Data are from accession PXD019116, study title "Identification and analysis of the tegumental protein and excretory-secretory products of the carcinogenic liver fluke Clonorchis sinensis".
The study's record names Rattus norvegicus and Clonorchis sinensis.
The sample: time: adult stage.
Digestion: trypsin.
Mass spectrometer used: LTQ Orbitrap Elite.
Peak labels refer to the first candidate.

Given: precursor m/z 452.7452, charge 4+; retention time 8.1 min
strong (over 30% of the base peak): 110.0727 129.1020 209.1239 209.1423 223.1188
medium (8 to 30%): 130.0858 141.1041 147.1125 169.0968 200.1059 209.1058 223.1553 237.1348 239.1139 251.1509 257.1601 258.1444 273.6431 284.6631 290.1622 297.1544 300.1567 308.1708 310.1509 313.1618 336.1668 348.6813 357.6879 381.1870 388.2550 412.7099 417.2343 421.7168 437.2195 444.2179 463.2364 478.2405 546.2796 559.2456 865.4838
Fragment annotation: 110.0727 (imm(H)), 129.1020 (y1-H2O), 130.0858 (y1-NH3), 147.1125 (y1), 169.0968 (PA internal), 209.1423 (a2), 223.1188 (b4++), 223.1553 (HI-CO internal), 237.1348 (b2), 239.1139 (HT internal), 251.1509 (HI internal), 257.1601 (y2-H2O), 258.1444 (y2-NH3), 273.6431 (b5++), 290.1622 (b3-H2O), 297.1544 (PAQ internal), 308.1708 (b3), 310.1509 (AHT internal), 313.1618 (b6-H2O++), 336.1668 (HTP internal), 348.6813 (b7-H2O++), 357.6879 (b7++), 381.1870 (AATH internal), 388.2550 (y3), 412.7099 (b8-H2O++), 421.7168 (b8++), 463.2364 (b9-H2O++), 478.2405 (PAATH internal), 546.2796 (b5), 865.4838 (y8)
Rank 1: HVAHTPAQTPAATHIQK
How sure: very strong, 99%
Calculated mass: 1806.9489 Da
Precursor neutral mass: 1806.952 Da